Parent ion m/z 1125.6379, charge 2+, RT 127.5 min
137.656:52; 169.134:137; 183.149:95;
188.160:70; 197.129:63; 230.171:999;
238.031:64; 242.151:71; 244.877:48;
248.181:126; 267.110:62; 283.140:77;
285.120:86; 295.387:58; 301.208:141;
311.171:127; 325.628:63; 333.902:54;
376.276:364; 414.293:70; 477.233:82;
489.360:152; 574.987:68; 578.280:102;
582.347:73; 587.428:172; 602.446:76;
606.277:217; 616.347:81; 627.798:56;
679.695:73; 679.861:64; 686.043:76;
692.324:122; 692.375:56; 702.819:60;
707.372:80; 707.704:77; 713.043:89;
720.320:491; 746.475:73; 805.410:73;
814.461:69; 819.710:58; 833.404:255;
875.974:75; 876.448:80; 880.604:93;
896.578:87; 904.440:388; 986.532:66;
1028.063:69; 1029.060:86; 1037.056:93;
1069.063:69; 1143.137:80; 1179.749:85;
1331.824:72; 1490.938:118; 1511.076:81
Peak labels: [(376.276, "y1 +K[+229.1629]"), (489.360, "y2 +L"), (602.446, "y3 +L"), (477.233, "b2 +[+229.1629]-SC[+57.0215]"), (606.277, "b3 +E"), (720.320, "b4 +N"), (833.404, "b5 +L"), (904.440, "b6 +A"), (578.280, "a3"), (692.324, "a4"), (805.410, "a5"), (876.448, "a6"), (230.171, "intact tag")]
Proposed peptide: [+229.1629]-SC[+57.0215]ENLAPFSTALQLLK[+229.1629] (confident, 99%)
Modified residues: a TMT 6/10/11-plex tag on the N-terminus, carbamidomethylation on C2 and a TMT 6/10/11-plex tag on K16; Error: +5.2 ppm; Intensity explained: 47%; Protein: Aminoacyl tRNA synthase complex-interacting multifunctional protein 2 (Aimp2, Q8R010); Organism: Mus musculus; Stretches of unproven order: S1-C2, P7-Q13

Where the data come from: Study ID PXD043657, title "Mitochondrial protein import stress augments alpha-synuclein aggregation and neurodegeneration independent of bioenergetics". Taxonomy: Mus musculus. Triton X-100 insoluble spinal cord fraction, EasyPep trypsin/Lys-C digestion, TMT labelling, pooled, high-pH reversed-phase fractionation into 8 fractions, 135 min nanoLC gradient, Orbitrap Fusion Lumos, MS2 at 50k resolution. Conditions of this sample: material: spinal cord, Triton X-100 insoluble fraction; extract: 0.5% Triton X-100 insoluble fraction. Digestion protease: trypsin. Acquired on Orbitrap Fusion Lumos.